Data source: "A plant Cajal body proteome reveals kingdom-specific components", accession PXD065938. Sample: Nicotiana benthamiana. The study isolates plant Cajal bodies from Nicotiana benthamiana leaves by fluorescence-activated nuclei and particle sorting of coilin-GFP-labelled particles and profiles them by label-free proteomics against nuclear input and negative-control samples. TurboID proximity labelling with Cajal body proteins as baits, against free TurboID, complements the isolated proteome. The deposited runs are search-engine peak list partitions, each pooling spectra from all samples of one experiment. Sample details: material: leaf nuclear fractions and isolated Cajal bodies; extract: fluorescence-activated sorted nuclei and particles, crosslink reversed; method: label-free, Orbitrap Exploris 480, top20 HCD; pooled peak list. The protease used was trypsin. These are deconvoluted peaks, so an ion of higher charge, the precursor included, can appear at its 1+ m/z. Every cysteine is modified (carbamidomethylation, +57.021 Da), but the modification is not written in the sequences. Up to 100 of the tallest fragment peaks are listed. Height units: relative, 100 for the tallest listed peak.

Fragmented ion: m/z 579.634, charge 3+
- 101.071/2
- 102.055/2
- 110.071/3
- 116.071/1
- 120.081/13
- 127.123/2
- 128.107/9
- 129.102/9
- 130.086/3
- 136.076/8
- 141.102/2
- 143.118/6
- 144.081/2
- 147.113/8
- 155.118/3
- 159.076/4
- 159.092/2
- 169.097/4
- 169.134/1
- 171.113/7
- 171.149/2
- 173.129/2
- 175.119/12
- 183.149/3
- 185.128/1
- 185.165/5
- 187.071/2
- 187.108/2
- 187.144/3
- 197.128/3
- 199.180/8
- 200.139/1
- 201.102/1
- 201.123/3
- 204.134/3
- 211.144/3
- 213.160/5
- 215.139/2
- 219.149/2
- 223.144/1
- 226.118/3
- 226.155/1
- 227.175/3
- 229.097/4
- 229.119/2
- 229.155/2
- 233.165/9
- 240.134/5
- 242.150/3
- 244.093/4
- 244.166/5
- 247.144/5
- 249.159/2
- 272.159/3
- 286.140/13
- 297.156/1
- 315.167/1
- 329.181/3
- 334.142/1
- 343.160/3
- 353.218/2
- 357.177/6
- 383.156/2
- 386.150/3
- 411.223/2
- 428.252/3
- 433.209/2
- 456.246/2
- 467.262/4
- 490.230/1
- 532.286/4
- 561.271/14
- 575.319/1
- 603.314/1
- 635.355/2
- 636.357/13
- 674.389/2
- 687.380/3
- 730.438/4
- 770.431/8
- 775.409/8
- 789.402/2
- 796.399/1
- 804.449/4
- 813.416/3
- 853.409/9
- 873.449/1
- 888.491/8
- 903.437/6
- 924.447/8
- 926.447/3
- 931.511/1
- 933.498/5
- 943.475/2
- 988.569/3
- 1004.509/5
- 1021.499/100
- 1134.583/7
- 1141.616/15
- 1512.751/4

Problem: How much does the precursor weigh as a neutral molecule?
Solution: The expression (m/z − 1.00728) × 3 evaluates to 1735.880 Da.

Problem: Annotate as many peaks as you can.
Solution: 101.071 = Q immonium, 110.071 = H immonium, 120.081 = F immonium, 141.102 = int PA-CO, 143.118 = a2, 159.076 = int DA-CO, 169.097 = int PA, 171.113 = b2, 175.119 = y1, 183.149 = int IP-CO, 187.071 = int DA, 211.144 = int IP, 219.149 = int VF-CO, 226.118 = int PAG, 244.093 = int GDA, 247.144 = int VF, 286.140 = b3, 329.181 = a4, 343.160 = int GDAV, 357.177 = b4, 386.150 = int PAGC, 428.252 = a5, 433.209 = int DAVF, 456.246 = b5, 575.319 = a6, 603.314 = b6, 636.357 = y5, 853.409 = y7, 924.447 = y8, 1021.499 = y9, 1134.583 = y10

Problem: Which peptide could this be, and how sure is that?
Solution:
- LGDAVFIPAGCPHQVR, 0.99

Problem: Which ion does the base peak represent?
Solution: The peak at m/z 1021.499 is the ion y9, which here means the last 9 residues (PAGCPHQVR), charge 1+.